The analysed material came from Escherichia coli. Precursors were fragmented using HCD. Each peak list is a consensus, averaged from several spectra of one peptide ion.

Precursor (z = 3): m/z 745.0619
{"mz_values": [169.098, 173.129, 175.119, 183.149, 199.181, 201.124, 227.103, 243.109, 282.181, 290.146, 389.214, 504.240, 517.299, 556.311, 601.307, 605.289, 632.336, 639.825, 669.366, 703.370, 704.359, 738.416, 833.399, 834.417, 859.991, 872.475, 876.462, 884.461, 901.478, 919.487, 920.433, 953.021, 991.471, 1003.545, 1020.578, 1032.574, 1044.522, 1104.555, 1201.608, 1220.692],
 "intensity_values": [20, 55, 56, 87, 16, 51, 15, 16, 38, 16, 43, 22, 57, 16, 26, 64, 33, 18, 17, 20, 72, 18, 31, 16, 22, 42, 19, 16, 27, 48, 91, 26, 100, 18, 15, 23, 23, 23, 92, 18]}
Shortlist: {"TVINQVTYLPIASEVTDVN[Deamidated]R": "confident, 99%"}
PTMs: deamidation on N19
Calculated mass: 2232.1638 Da
Explained intensity: 66%
Backbone bonds with an ion: 14 of 19
Stretches of unproven order: T1-V2, I3-Q5, V6-Y8
Fragment assignments: 173.129 is a(2) | 175.119 is y(1) | 201.124 is b(2) | 243.109 is int(NQ) | 282.181 is int(PIA) | 290.146 is y(2) | 389.214 is y(3) | 504.240 is y(4) | 556.311 is b(5) | 601.307 is y(11)++ | 605.289 is y(5) | 704.359 is y(6) | 738.416 is b(7)-H2O | 833.399 is y(7) | 834.417 is y(7) 13C | 901.478 is b(8)-H2O | 919.487 is b(8) | 920.433 is y(8) | 991.471 is y(9) | 1032.574 is b(9) | 1104.555 is y(10) | 1201.608 is y(11)